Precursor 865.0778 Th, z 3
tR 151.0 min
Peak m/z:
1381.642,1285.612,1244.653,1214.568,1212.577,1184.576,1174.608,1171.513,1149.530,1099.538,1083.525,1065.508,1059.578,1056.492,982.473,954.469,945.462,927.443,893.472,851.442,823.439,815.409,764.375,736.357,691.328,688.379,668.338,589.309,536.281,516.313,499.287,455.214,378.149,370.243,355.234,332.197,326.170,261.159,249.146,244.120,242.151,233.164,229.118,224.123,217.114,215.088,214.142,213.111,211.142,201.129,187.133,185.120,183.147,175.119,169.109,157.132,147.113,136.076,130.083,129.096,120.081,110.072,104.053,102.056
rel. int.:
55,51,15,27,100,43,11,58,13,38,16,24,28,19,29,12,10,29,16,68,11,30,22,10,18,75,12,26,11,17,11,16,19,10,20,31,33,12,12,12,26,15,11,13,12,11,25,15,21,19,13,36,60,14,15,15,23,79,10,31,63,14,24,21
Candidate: RGFEVVYMTEPIDEYC[Methylthio]VQQLK [0.99]
PTMs: methylthio (MMTS) blocking on C16; Precursor error: +2.0 ppm; Share of listed intensity explained: 55%; Bond coverage: 12 of 20; Source protein: Heat shock cognate protein HSP 90-beta (HSP90AB1, Q04619); Protein's organism: Gallus gallus; Neutral mass: 2592.212 Da; Order taken from the database: R1-V5, P11-I12, C16-V17, Q18-L20
Ions assigned:
| m/z | ion |
|---|---|
| 147.113 | y1 |
| 516.313 | y4 |
| 764.375 | y6 |
| 927.443 | y7 |
| 1056.492 | y8 |
| 1171.513 | y9 |
| 1381.642 | y11 |
| 691.328 | y11 2+ |
| 589.309 | b5 |
| 688.379 | b6 |
| 851.442 | b7 |
| 982.473 | b8 |
| 1083.525 | b9 |
| 1212.577 | b10 |
| 370.243 | y3-H2O |
| 499.287 | y4-NH3 |
| 1065.508 | b9-H2O |
| 1184.576 | a10 |
| 229.118 | int. EV |
| 242.151 | int. QL |
| 326.170 | int. PID |
| 455.214 | int. EPID |
| 102.056 | imm. E |
| 104.053 | imm. M |
| 120.081 | imm. F |
| 136.076 | imm. Y |

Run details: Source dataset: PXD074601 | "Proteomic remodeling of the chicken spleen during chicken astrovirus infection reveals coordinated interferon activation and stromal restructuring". Sample source (organism): Gallus gallus. Spleen homogenized in SDS buffer, FASP digestion with trypsin/LysC after TCEP reduction and MMTS alkylation; nanoAcquity UPLC RP-18 160 min gradient, Q Exactive, data-dependent top-12 MS/MS, label-free quantification. Experimental condition: strain: specific-pathogen-free White Leghorn; material: spleen; time: 4 days post-infection. Protease used: trypsin. Tandem mass spectra were obtained on Q Exactive.